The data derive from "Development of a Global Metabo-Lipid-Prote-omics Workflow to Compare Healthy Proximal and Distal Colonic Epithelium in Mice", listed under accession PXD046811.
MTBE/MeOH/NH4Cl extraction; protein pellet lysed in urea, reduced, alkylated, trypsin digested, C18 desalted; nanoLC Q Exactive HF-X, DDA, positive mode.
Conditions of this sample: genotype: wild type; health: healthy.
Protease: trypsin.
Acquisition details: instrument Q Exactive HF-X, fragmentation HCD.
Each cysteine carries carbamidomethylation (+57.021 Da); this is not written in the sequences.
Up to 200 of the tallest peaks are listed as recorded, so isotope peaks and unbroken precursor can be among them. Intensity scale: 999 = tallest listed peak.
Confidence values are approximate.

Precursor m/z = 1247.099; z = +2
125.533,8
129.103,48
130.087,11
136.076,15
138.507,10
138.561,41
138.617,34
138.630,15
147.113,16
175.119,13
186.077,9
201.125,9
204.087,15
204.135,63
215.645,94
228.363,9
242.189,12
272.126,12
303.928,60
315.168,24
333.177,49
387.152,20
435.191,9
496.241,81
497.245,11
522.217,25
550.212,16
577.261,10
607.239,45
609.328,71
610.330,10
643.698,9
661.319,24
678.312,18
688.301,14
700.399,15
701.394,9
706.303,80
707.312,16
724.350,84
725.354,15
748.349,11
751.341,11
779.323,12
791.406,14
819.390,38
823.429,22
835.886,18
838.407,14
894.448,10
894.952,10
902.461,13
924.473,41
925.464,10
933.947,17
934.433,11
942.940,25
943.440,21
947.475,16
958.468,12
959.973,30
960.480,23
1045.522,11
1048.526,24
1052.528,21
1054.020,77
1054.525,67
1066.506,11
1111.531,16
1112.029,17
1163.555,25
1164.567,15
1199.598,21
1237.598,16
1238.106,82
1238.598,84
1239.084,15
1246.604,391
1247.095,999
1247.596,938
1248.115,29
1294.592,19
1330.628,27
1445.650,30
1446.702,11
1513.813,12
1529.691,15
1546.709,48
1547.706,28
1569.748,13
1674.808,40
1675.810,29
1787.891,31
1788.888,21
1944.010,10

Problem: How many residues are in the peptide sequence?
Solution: Number of residues: 22.

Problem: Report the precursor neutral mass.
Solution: From (m/z − 1.00728) × 2 we get 2492.183 Da.

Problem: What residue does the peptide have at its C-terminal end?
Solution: Lysine, symbol K.

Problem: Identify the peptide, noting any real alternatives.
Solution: AAEDYGVIKTDMFQTVDLYEGK
Certainty: firm, 99%

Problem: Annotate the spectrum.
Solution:
y(1)	147.113
y(2)	204.135
y(3)	333.177
y(4)	496.241
y(5)	609.328
y(6)	724.350
y(7)	823.429
y(8)	924.473
y(9)	1052.528
y(10)	1199.598
y(11)	1330.628
y(12)	1445.650
y(13)	1546.709
y(14)	1674.808
y(15)	1787.891
y(15)^2	894.448
y(17)	1944.010
y(18)^2	1054.020
y(19)^2	1111.531
b(3)	272.126
b(4)	387.152
b(5)	550.212
b(6)	607.239
b(7)	706.303
b(8)	819.390
b(9)	947.475
b(10)	1048.526
b(11)	1163.555
b(12)	1294.592
b(14)	1569.748
b(15)^2	835.886
b(17)^2	942.940
y(1)-18	129.103
y(1)-17	130.087
y(3)-18	315.168
y(13)-17	1529.691
y(18)-17^2	1045.522
b(7)-18	688.301
b(17)-18^2	933.947
b(17)-17^2	934.433
a(5)	522.217
a(7)	678.312
precursor-18^2	1238.106
precursor^2	1247.095
int(TV)	201.125
int(IK)	242.189
int(DYGV)	435.191
Y immonium	136.076
y(4) 13C	497.245
y(5) 13C	610.330
b(7) 13C	707.312
y(6) 13C	725.354
y(15)^2 13C	894.952
b(17)^2 13C	943.440
y(18)^2 13C	1054.525
y(19)^2 13C	1112.029
b(11) 13C	1164.567
precursor-18^2 13C	1238.598
precursor^2 13C	1247.596
y(13) 13C	1547.706
y(14) 13C	1675.810
y(15) 13C	1788.888

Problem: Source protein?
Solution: Transgelin (Tagln, P37804), residues 100 to 121.

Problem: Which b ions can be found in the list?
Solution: b3, b4, b5, b6, b7, b8, b9, b10, b11, b12, b14, b15 and b17.

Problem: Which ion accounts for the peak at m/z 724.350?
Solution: m/z: 724.350 | Ion: y(6) | Description: the last 6 residues (DLYEGK), charge 1+

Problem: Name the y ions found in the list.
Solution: y1, y2, y3, y4, y5, y6, y7, y8, y9, y10, y11, y12, y13, y14, y15, y17, y18 and y19.